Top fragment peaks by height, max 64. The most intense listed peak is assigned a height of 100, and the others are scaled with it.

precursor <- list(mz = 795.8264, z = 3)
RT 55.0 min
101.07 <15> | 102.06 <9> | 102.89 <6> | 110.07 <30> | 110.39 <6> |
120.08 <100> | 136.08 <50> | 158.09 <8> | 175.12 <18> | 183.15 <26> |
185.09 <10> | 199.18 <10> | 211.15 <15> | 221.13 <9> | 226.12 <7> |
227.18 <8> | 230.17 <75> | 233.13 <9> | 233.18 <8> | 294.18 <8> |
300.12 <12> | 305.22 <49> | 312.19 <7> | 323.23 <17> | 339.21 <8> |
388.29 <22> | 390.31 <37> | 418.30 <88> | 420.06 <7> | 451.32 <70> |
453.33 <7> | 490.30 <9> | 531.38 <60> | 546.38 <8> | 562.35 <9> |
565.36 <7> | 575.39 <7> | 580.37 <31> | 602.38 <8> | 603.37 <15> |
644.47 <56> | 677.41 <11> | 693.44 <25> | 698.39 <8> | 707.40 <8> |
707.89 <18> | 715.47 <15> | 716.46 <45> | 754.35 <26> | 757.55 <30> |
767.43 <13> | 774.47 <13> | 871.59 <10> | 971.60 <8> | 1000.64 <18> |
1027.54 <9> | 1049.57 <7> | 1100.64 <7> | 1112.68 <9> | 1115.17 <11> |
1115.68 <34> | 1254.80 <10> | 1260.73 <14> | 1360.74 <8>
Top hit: [TMTpro]-ILLLNEMEK[TMTpro]LEK[TMTpro] (confidence 99%)
Modifications: a TMTpro tag on the N-terminus, a TMTpro tag on K9 and a TMTpro tag on K12 | Monoisotopic mass: 2384.4534 Da | Precursor error: +1.6 ppm | Backbone bonds with an ion: 11 of 11 | Protein match: Glycogen debranching enzyme (Agl, F8VPN4) | Protein positions: 9-20 | Measured neutral mass: 2384.457 Da
Marked peaks: 418.30 b1 | 451.32 y1 | 531.38 b2 | 644.47 b3 | 305.22 cleaved tag | 390.31 a1 | 580.37 y2 | 757.55 b4 | 693.44 y3 | 1000.64 b6 | 1260.73 b8 | 871.59 b5 | 1254.80 y5 | 102.06 imm. E | 562.35 y2-H2O

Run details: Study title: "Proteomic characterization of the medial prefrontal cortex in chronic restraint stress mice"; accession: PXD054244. Derived from Mus musculus. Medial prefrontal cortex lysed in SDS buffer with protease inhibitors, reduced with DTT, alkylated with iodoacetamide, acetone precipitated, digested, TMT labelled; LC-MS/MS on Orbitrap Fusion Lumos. Experimental condition: material: medial prefrontal cortex. Peptides were produced with trypsin as the protease. The mass spectrometer used for acquisition was Orbitrap Fusion Lumos.